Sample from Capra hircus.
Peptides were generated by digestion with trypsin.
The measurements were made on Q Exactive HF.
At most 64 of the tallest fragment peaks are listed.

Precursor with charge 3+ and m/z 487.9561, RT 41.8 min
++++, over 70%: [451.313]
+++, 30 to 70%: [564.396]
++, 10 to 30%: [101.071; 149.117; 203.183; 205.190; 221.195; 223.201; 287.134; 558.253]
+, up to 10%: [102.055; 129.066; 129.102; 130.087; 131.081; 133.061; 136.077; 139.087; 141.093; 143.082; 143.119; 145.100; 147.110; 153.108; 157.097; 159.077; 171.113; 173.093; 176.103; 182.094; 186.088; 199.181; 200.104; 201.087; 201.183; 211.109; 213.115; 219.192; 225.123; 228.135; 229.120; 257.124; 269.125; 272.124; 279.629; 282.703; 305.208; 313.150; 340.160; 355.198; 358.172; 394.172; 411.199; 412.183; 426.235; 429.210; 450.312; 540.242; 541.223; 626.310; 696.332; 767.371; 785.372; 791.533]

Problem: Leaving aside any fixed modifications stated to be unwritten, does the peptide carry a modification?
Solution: Yes, it has an iTRAQ 8-plex tag on K12.

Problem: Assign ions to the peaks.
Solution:
451.313  y(1)
564.396  y(2)
282.703  y(2)++
791.533  y(5)
159.077  b(2)
287.134  b(3)
358.172  b(4)
429.210  b(5)
558.253  b(6)
785.372  b(9)
269.125  b(3)-H2O
340.160  b(4)-H2O
411.199  b(5)-H2O
412.183  b(5)-NH3
540.242  b(6)-H2O
541.223  b(6)-NH3
767.371  b(9)-H2O
131.081  a(2)
143.082  int AA
143.119  int LG-CO
171.113  int LG
173.093  int AE-CO
186.088  int GQ
200.104  int QA
201.087  int AE
228.135  int LGG
257.124  int GQA
272.124  int AAE
101.071  Imm-Q
102.055  Imm-E

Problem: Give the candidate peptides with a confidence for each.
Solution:
* TGQAAELGGLLK(+304.21), 0.99